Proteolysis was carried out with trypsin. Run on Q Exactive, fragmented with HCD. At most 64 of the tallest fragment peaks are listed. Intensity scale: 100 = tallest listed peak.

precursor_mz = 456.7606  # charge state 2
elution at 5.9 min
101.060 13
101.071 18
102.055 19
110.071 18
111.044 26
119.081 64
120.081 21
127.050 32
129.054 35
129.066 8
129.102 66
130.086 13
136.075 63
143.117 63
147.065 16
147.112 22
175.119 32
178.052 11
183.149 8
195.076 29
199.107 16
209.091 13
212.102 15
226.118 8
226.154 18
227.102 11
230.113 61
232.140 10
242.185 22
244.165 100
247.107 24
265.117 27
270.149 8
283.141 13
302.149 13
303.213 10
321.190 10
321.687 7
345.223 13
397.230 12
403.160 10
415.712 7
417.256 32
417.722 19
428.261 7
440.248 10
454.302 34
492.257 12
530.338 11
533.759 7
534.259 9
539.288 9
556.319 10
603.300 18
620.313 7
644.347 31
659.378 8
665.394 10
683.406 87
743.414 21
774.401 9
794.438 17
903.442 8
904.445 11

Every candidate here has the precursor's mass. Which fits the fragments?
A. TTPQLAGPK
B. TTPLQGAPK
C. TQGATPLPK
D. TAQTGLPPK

Select C (TQGATPLPK). b and y ions that find a matching peak: 2 for A, 2 for B, 5 for C and 3 for D.

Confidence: almost certain, 99%
Fragment assignments: 147.112 y(1) | 244.165 y(2) | 454.302 y(4) | 683.406 y(7) | 230.113 b(2) | 129.102 y(1)-H2O | 130.086 y(1)-NH3 | 226.154 y(2)-H2O | 665.394 y(7)-H2O | 794.438 y(8)-NH3 | 397.230 y(8)-H2O++ | 212.102 b(2)-H2O | 101.071 imm Q